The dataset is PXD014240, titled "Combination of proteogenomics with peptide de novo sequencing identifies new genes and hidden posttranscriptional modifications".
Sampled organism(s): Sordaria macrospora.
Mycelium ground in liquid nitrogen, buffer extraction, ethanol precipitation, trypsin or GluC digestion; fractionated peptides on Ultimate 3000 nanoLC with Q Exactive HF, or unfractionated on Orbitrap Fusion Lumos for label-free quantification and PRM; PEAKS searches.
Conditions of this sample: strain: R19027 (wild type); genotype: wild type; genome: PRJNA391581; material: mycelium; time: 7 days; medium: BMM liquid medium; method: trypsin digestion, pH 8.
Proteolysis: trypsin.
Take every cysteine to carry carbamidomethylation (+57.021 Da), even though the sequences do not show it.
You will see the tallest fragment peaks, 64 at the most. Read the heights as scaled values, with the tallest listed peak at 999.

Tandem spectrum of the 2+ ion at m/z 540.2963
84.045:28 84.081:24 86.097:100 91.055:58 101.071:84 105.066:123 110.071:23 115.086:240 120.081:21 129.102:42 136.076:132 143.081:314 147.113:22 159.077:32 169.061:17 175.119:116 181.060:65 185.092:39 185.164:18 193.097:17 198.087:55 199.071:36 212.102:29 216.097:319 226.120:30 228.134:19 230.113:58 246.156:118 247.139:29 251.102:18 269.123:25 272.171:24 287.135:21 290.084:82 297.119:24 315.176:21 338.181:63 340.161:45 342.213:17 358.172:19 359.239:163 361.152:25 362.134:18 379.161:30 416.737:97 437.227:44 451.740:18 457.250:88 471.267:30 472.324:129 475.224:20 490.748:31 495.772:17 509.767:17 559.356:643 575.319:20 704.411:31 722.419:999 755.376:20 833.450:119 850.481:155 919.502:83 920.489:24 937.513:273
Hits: {"AASQYSLLAR": "high"}
Elemental formula: C47H78N14O15 | Calculated mass: 1078.5771 Da | Explained intensity: 81% | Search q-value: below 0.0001 | Organism: Sordaria macrospora | Residues whose order the peaks leave open: none
Peak assignments:
- y1 +R, 175.119
- y2 +A, 246.156
- y3 +L, 359.239
- y4 +L, 472.324
- y5 +S, 559.356
- y6 +Y, 722.419
- y7 +Q, 850.481
- y8 +S, 937.513
- b2 +AA, 143.081
- b3 +S, 230.113
- b4 +Q, 358.172
- y3-NH3, 342.213
- y6-H2O, 704.411
- y7-NH3, 833.450
- y7-H2O(2+), 416.737
- y8-H2O, 919.502
- y8-NH3, 920.489
- y9-H2O(2+), 495.772
- b3-H2O, 212.102
- b4-H2O, 340.161
- a2, 115.086
- int(AS), 159.077
- int(SQ-H2O), 198.087
- int(SQ), 216.097
- int(YS), 251.102
- int(ASQ-H2O), 269.123
- int(ASQ), 287.135
- int(SQY-H2O), 361.152
- int(SQY), 379.161
- immonium Q-NH3, 84.045
- immonium L/I, 86.097
- immonium Q, 101.071
- immonium Y, 136.076